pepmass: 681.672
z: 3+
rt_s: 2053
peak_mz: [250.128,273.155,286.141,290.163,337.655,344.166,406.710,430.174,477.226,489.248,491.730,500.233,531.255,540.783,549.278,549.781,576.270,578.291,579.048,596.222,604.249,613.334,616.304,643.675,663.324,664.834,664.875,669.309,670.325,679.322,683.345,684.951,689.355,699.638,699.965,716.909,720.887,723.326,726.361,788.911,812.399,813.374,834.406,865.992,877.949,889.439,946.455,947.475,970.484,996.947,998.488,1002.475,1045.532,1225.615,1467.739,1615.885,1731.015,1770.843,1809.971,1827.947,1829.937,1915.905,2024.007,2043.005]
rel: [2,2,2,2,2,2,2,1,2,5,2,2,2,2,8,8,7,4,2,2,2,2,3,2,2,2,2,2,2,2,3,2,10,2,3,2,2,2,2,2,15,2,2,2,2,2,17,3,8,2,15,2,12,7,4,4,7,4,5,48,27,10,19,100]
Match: KGSPTFGHWVGAELSAENR
Confidence: firm
Close rivals: none in contention
PTMs: none
Elemental formula: C90H135N27O28
Calculated monoisotopic mass: 2041.9970 Da
Matched intensity: 55%
Bond coverage: 9 of 18
Protein: dTDP-4-dehydrorhamnose 3,5-epimerase (CCNA_03748, A0A0H3CD10)
Precursor neutral mass: 2041.994 Da
Order taken from the database: K1-S3, P4-H8, A16-R19
Fragment annotation:
ion	m/z
b3	273.155
internal SPT	286.141
b8(2+)	406.710
y4	489.248
b10(2+)	549.278
b10(2+) iso1	549.781
y5	576.270
y11(2+)	616.304
b13-NH3(2+)	669.309
y6	689.355
b8	812.399
y8	889.439
y9	946.455
a9	970.484
b9	998.488
y10	1045.532
b12	1225.615
b14	1467.739
y16	1770.843
prec	2043.005

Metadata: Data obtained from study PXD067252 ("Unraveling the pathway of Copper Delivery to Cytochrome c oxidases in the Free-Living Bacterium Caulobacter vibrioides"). Species: Caulobacter vibrioides NA1000. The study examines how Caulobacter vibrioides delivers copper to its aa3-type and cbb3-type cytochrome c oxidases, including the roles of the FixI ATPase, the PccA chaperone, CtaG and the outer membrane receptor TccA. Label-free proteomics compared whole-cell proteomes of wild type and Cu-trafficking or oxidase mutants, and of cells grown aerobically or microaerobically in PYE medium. Recorded for this sample: strain: NA1000; material: whole cells. The digest was prepared with trypsin. For these measurements the instrument was timsTOF Pro.